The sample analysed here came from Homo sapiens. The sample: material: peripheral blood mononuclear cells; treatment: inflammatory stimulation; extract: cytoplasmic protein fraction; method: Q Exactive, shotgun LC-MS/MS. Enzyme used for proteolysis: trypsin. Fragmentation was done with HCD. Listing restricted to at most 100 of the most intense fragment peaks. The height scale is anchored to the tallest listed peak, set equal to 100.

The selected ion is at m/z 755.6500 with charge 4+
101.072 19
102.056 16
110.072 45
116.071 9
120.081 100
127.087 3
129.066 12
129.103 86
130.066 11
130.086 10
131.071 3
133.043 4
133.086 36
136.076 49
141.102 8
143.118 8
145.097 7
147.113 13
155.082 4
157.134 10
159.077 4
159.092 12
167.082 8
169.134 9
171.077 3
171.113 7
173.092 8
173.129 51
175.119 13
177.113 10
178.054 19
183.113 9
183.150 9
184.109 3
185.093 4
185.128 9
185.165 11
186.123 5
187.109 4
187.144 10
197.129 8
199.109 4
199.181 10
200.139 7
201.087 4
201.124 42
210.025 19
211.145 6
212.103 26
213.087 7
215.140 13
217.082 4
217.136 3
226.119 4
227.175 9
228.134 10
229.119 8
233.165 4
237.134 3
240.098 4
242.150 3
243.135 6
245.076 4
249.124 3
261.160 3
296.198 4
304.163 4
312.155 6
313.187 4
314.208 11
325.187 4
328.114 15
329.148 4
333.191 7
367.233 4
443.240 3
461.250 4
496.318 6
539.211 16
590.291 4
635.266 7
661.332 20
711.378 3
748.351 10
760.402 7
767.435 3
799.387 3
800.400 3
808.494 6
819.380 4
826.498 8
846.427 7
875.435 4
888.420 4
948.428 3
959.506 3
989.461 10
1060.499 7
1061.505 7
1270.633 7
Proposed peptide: TVLLSIQALLSAPNPDDPLANDVAEQWK picked at isotope +1 (0.85) / other (0.15)
PTMs: none
Formula: C135H216N34O44
Taxon: Homo sapiens
Residues the ladder does not order: T1-V2, L4-A8, L9-N14, P15-D17, P18-L19
Marked peaks: y1-H2O (129.103) | a2 (173.129) | b2 (201.124) | y5 (661.332) | Q immonium (101.072) | int(PNPDD) (539.211) | E immonium (102.056) | int(PDD) (328.114) | y1 (147.113) | W immonium (159.092) | b3 (314.208) | y1-NH3 (130.086) | y8 (989.461) | b2-H2O (183.113) | b8 (826.498) | y2 (333.191) | y6 (760.402) | y9 iso1 (1061.505) | y9 (1060.499) | y11 (1270.633) | b8-H2O (808.494) | b5-H2O (496.318) | b3-H2O (296.198) | y4 (590.291) | y3 (461.250) | int(NDV) (329.148) | int(IQA) (313.187) | y7 (875.435) | y3-H2O (443.240) | y14(2+) (799.387)